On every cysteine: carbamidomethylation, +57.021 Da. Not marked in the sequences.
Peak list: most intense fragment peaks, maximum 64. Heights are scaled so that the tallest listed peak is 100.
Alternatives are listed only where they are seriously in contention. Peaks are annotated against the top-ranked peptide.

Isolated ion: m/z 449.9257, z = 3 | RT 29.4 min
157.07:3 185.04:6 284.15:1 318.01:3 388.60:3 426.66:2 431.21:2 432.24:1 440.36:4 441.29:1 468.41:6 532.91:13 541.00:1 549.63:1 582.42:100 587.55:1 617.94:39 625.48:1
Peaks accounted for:
ion	m/z
a2	157.07
b2	185.04
y8++	468.41
y9++	532.91
y10++	582.42
y11++	617.94
Hits:
  IAVESEFVRAVK | 0.90
PTMs: none
Formula: C61H102N16O18
Theoretical neutral mass: 1346.7558 Da
Error: -0.4 ppm
Explained intensity: 88%
Cleavages seen: 4 of 11
Protein match: Branched-chain-amino-acid aminotransferase 2 (ilvK, P39576)
Location: 179-190
Order not shown by the fragments: S5-K12

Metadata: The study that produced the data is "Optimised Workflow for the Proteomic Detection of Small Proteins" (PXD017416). organism=Bacillus subtilis subsp. subtilis str. 168. Sample conditions: strain: 168 trp+; material: cells (intracellular proteins); extract: Lys-C digest; method: LTQ Orbitrap Elite, CID. The peptide ions were fragmented by CID. MS2 resolution: low (0.5 m/z tolerance).